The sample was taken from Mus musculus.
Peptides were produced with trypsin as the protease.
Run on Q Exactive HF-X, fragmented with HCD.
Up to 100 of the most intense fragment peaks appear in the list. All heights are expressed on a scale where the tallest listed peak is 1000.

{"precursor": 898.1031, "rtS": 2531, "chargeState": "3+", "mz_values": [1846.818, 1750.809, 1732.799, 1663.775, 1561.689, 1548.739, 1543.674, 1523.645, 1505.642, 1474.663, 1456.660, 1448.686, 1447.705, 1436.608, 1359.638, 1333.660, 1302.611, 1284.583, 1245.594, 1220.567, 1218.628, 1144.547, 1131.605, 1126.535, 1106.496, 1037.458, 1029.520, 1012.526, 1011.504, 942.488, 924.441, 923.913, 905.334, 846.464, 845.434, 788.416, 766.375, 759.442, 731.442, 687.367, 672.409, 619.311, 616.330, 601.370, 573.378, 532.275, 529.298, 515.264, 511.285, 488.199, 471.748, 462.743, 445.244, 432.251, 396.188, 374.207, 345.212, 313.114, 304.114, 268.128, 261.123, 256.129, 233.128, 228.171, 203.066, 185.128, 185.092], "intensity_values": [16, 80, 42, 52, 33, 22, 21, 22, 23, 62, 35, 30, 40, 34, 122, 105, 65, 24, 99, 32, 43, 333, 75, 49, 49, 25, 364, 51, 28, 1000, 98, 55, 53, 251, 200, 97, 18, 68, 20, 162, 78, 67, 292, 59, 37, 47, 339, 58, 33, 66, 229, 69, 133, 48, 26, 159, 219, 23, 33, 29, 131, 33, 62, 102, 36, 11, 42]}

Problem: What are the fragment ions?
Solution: 185.092 is int(SP), 185.128 is int(LA), 203.066 is int(SD), 228.171 is b2, 233.128 is int(PY-CO), 256.129 is int(PGT), 261.123 is int(PY), 304.114 is int(TSD), 345.212 is y3, 374.207 is int(PYL), 445.244 is int(PYLA), 462.743 is y10-H2O^2, 471.748 is y10^2, 488.199 is int(PSTSD), 511.285 is y5-H2O, 515.264 is y11^2, 529.298 is y5, 532.275 is int(PYLAS), 573.378 is a5, 601.370 is b5, 616.330 is y6, 619.311 is int(PYLASS), 672.409 is b6, 687.367 is y7, 731.442 is a7, 759.442 is b7, 788.416 is y8, 845.434 is y9, 846.464 is b8, 923.913 is y20^2, 924.441 is b19^2, 942.488 is y10, 1011.504 is y11-H2O, 1029.520 is y11, 1037.458 is y23-H2O^2, 1126.535 is y12-H2O, 1131.605 is b11, 1144.547 is y12, 1218.628 is b12, 1245.594 is y13, 1302.611 is y14, 1333.660 is b13, 1359.638 is y15, 1447.705 is b15, 1456.660 is y16-H2O, 1474.663 is y16, 1543.674 is y17-H2O, 1548.739 is b16, 1561.689 is y17, 1663.775 is b17, 1732.799 is b18-H2O, 1750.809 is b18, 1846.818 is y20

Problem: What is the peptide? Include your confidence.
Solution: KVPYLASSPSTSDGGTDSPGTASPSPTK
Conf.: near certain, 99%

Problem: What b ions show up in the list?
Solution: b2, b5, b6, b7, b8, b11, b12, b13, b15, b16, b17, b18 and b19.

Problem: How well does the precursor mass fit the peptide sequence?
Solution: Computed m/z 898.1031, giving 0.0 ppm error.

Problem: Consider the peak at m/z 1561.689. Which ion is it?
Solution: What appears at m/z 1561.689 is y17, namely the last 17 residues (SDGGTDSPGTASPSPTK), charge 1+.